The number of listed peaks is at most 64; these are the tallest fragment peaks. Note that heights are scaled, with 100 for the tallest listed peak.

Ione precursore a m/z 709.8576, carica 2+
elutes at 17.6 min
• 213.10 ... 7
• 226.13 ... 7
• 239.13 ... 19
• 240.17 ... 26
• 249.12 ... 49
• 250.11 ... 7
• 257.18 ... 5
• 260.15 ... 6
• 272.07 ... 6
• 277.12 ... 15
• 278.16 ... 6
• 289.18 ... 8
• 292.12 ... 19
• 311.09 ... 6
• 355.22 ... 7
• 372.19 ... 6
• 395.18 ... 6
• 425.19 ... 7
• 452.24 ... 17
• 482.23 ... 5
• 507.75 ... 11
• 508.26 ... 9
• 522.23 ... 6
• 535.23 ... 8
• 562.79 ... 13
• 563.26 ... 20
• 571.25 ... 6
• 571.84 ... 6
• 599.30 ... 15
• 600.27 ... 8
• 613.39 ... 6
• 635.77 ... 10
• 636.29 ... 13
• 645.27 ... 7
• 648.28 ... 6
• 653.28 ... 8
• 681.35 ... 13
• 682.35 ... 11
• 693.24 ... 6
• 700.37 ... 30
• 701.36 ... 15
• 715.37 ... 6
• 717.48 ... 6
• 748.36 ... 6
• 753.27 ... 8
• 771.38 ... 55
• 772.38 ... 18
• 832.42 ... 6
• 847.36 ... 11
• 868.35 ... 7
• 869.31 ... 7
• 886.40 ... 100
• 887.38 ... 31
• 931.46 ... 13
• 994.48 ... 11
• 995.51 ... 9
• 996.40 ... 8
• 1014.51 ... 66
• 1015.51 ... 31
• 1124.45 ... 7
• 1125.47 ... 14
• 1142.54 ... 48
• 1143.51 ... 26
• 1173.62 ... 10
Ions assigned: 289.18: y2, 452.24: y3, 599.30: y4, 700.37: y5, 771.38: y6, 886.40: y7, 1014.51: y8, 507.75: y8++, 1142.54: y9, 571.84: y9++, 653.28: y10++, 277.12: b2, 648.28: b5, 272.07: y2-NH3, 868.35: y7-H2O, 869.31: y7-NH3, 1125.47: y9-NH3, 562.79: y9-H2O++, 260.15: b2-NH3, 249.12: a2, 600.27: y4 iso1, 772.38: y6 iso1, 887.38: y7 iso1, 1015.51: y8 iso1, 1143.51: y9 iso1
Plausible peptides:
- IYQKDATFYNR - 0.99
PTMs: none
Formula: C65H95N17O19
Calculated monoisotopic mass: 1417.6990 Da
Precursor mass error: +1.2 ppm
Matched intensity: 62%
Cleavages seen: 9 of 10
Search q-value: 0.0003
From protein: Protein KRI1 homolog (KRI1, Q8N9T8)
Taxon: Homo sapiens
Measured neutral mass: 1417.701 Da
Residues whose order the peaks leave open: N10-R11

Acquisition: Organism: Homo sapiens. Proximity labeling with split TurboID in HEK293A cells co-transfected with NTD-RRP1B and CTD-PP1g, labeled with biotin for 4 h, to identify proteins near the RRP1B–PP1γ complex. Biotinylated proteins were affinity-purified and either digested on-bead or separated by SDS-PAGE. Sample conditions: strain: HEK293A; material: cells; genotype: co-transfected NTD-RRP1B and CTD-PP1g split TurboID; treatment: biotin labeling; time: 4 h biotin labeling; extract: streptavidin affinity purification, on-bead digestion. Digestion protease: trypsin. The mass spectrometer used was LTQ Orbitrap, with HCD as the fragmentation method. Fragment masses are of low resolution, good to about 0.5 m/z.